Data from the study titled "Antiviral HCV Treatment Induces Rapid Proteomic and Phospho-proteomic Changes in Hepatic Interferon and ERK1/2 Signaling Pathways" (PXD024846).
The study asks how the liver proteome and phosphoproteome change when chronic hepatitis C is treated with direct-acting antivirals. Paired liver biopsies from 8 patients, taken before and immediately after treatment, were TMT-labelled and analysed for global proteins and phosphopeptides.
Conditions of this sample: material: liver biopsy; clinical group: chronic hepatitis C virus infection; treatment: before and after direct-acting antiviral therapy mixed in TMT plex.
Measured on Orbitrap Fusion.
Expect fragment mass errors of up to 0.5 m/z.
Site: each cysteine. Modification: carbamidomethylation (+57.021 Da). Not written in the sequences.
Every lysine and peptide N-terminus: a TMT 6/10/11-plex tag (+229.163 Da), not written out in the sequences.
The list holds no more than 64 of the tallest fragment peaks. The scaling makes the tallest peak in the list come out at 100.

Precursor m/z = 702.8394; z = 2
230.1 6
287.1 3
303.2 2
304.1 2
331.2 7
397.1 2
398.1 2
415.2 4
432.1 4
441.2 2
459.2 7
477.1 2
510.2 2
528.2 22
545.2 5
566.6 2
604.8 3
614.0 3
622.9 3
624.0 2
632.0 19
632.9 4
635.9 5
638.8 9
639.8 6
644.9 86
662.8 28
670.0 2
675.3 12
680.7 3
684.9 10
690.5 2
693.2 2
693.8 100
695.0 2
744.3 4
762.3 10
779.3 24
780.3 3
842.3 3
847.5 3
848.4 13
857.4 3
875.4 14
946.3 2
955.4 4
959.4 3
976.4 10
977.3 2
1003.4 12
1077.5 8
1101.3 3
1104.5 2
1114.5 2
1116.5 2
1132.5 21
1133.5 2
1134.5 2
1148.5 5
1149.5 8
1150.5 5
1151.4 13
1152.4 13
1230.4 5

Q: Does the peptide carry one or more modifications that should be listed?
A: Yes, record phosphorylation on S3.

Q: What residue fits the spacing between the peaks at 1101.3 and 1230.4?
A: The step is 129.1; glutamate (E) has residue mass 129.0 and matches it.

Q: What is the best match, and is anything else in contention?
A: TQS(+79.97)FSLQER (95%)

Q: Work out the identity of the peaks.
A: 304.1 y2 +ER | 432.1 y3 +Q | 545.2 y4 +L | 779.3 y6 +FS | 946.3 y7 +S(+79.97) | 331.2 b1 +T | 459.2 b2 +Q | 1101.3 b7 | 1230.4 b8 +E | 287.1 y2-NH3 | 848.4 y7-H3PO4 | 976.4 y8-H3PO4 | 441.2 b2-H2O | 528.2 b3-H3PO4 | 675.3 b4-H3PO4 | 842.3 b5-H2O | 875.4 b6-H3PO4 | 955.4 b6-H2O | 1003.4 b7-H3PO4 | 1132.5 b8-H3PO4 | 303.2 a1 | 762.3 b5-H3PO4 or y6-NH3 | 693.8 prec-H2O^2+ | 780.3 y6 M+1 | 977.3 y8-H3PO4 M+1 | 1133.5 b8-H3PO4 M+1